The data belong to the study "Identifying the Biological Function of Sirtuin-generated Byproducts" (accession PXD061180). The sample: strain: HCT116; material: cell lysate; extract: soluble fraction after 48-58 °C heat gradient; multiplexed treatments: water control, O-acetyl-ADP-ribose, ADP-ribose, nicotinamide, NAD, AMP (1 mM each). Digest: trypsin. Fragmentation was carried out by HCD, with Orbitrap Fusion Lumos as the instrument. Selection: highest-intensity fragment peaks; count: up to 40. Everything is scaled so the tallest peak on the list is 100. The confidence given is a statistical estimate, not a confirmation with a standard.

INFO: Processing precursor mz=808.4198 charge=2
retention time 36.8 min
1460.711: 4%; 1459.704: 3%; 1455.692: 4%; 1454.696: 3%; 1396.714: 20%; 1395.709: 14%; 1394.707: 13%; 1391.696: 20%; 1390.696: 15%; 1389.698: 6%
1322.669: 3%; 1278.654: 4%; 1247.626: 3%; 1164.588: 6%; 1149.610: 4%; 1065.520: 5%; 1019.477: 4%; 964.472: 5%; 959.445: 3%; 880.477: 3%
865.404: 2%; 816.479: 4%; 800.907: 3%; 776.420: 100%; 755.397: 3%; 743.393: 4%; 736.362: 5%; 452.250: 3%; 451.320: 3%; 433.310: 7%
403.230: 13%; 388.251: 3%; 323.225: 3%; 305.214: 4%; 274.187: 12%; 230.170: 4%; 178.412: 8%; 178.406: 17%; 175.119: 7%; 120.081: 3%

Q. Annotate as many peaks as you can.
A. immonium F (120.081), y1 (175.119), y2 (274.187), tag ion (305.214), y3 (403.230), b1 (452.250), y6 (736.362), precursor-64^2 (776.420), b5-64 (816.479), y7 (865.404), b5 (880.477), y8 (964.472), y9 (1065.520), b8-64 (1149.610), y10 (1164.588), b9-64 (1278.654)

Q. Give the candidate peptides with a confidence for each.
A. (+304.21)-M(+15.99)VTVEFADEVR - 0.99